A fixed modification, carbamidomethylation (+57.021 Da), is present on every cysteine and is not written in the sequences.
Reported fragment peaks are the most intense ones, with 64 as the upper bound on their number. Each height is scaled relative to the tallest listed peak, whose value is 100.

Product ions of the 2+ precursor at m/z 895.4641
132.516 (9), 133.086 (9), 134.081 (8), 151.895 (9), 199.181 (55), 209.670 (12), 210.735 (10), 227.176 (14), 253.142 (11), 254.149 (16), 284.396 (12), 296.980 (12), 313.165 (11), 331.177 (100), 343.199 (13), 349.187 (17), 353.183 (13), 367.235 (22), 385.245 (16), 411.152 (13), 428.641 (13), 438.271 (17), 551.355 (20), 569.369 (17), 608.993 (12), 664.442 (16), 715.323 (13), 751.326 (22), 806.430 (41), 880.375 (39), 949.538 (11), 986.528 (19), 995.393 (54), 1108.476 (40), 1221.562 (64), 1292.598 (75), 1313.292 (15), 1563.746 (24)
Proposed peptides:
  ILGTLALIDEGETDW[+15.9949]K (confidence 75%)
Neutral mass: 1788.914 Da
Annotated peaks:
199.181 a2+
227.176 b2+
331.177 y2-H2O+
343.199 int(GTLA)
349.187 y2+
367.235 b4-H2O+
385.245 b4+
551.355 b6-H2O+
569.369 b6+
664.442 b7-H2O+
751.326 y6+
880.375 y7+
995.393 y8+
1108.476 y9+
1221.562 y10+
1292.598 y11+
1563.746 y14+

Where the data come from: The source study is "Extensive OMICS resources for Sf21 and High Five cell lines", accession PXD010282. The study's record names Spodoptera frugiperda and Trichoplusia ni. Proteogenomic resource study building genome assemblies and gene predictions for the insect cell lines Sf21 (Spodoptera frugiperda) and High Five (Trichoplusia ni). Deep proteomes of each cell line were acquired to validate predicted genes; there is no experimental treatment. Sample details: strain: High Five; material: cells; extract: tryptic peptides, high pH reversed-phase prefractionated; method: MaxQuant Andromeda peak list, HCD FTMS. Digest: trypsin. The peak lists were processed by MaxQuant, which moves fragments of known charge to their 1+ m/z.